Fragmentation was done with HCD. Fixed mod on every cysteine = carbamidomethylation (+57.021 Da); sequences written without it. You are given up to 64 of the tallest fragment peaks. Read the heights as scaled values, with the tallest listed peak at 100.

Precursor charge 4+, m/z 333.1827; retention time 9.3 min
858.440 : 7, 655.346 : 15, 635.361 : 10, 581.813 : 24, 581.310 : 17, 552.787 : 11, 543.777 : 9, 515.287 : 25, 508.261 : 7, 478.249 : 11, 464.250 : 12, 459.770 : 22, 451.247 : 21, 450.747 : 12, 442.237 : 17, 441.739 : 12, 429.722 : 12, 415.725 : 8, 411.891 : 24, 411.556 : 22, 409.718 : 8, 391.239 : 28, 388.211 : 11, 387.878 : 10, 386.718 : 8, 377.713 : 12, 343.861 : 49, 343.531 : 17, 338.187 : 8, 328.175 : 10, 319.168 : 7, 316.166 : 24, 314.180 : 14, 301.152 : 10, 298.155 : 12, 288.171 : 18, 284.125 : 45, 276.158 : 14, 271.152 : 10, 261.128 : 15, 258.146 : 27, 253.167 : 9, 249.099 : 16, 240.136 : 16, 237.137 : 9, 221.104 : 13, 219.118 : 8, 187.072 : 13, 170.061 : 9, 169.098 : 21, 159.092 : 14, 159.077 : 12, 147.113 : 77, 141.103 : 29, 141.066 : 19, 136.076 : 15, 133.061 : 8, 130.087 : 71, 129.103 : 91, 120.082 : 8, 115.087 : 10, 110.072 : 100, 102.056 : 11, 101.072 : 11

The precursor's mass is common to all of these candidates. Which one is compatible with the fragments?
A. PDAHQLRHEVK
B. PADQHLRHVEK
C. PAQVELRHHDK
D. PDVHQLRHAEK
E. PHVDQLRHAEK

It is B, PADQHLRHVEK. Matched b and y ion counts: 7 for A, 12 for B, 5 for C, 3 for D and 3 for E.

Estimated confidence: 99%
Interpreted peaks:
101.072 imm(Q)
102.056 imm(E)
110.072 imm(H)
129.103 y1-H2O+
130.087 y1-NH3+
141.103 a2+
147.113 y1+
159.077 internal AD-CO
169.098 b2+
187.072 internal AD
237.137 internal HV
258.146 y2-H2O+
276.158 y2+
284.125 b3+
319.168 b8+++
387.878 y9+++
388.211 y9+++ isotope
391.239 y6++
409.718 b7++
411.556 y10+++
411.891 y10+++ isotope
459.770 y7++
478.249 b8++
515.287 y8-NH3++
581.310 y9++
581.813 y9++ isotope